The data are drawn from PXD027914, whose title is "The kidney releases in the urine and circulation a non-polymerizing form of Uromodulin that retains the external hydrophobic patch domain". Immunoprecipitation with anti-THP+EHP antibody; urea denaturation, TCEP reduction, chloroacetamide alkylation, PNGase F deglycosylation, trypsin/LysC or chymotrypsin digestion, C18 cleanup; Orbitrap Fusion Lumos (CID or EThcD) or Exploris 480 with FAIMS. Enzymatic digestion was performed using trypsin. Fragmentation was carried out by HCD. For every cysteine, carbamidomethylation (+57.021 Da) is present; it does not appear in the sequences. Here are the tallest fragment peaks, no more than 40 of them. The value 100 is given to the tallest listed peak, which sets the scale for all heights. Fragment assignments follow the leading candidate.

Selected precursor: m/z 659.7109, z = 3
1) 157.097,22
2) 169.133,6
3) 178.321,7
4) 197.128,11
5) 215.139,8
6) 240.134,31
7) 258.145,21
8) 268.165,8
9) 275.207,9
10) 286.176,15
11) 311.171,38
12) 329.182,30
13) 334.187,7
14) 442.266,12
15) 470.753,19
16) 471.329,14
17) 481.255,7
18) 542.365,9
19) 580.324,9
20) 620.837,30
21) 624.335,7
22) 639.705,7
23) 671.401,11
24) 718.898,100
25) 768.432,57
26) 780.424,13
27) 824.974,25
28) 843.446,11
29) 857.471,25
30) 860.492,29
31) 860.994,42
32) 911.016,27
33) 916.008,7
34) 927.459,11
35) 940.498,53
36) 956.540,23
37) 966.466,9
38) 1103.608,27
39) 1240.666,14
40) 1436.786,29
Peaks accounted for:
y2 +KK	275.21
y4 +PV	471.33
y5 +A	542.37
y8 +GEE	857.47
y9 +V	956.54
y10 +F	1103.61
y11 +H	1240.67
y11++	620.84
y13 +PV	1436.79
y13++	718.90
y14++ +V	768.43
y15++ +I	824.97
y16++ +A	860.49
y17++ +T	911.02
b1 +[Carbamyl]-L	157.10
b2 +T	258.15
b3 +A	329.18
b4 +I	442.27
b17++	916.01
b2-H2O	240.13
b3-H2O	311.17
int VP-CO	169.13
int VP	197.13
int APV	268.17
int TAI	286.18
int PVH	334.19
int PVHF	481.26
int PVHFV	580.32
y16++ isotope	860.99
Suggested sequence: [Carbamyl]-LTAIVPVHFVGEEAPVKK, probability 80%; or another sequence or form, probability 20%
Neutral mass: 1976.111 Da